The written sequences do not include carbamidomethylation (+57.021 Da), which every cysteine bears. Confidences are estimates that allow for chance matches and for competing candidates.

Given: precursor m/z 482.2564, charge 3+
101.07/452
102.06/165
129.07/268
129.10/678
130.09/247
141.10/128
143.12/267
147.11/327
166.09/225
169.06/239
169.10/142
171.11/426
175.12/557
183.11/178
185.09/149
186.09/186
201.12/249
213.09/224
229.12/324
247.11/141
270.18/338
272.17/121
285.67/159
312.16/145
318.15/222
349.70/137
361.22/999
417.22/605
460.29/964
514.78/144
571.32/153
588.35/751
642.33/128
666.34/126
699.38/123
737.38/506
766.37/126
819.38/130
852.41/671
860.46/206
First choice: VAVM(+15.99)PAGSQQVSVR
ID confidence: 0.99
Chemical formula: C60H105N19O20S; Theoretical neutral mass: 1443.7504 Da; Mass error: -2.1 ppm; Backbone bonds with an ion: 9 of 13; From protein: Starch-binding domain-containing protein 1 (STBD1, O95210); Species: Homo sapiens; Observed mass: 1443.747 Da
Peak assignments: 101.07 = Imm-Q, 129.07 = int AG, 141.10 = int PA-CO, 143.12 = a2, 169.10 = int PA, 171.11 = b2, 175.12 = y1, 247.11 = int VM(+15.99), 270.18 = b3, 285.67 = y5-H2O^2, 318.15 = int AVM(+15.99), 349.70 = y6-H2O^2, 361.22 = y3, 417.22 = b4, 460.29 = y4, 514.78 = y10^2, 571.32 = y5-NH3, 588.35 = y5, 642.33 = b7, 699.38 = y6-NH3, 860.46 = y8

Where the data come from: The sample comes from Homo sapiens. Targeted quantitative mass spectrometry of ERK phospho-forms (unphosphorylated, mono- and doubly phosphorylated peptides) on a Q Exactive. Digestion was done with trypsin. The technique used to fragment the peptides was HCD.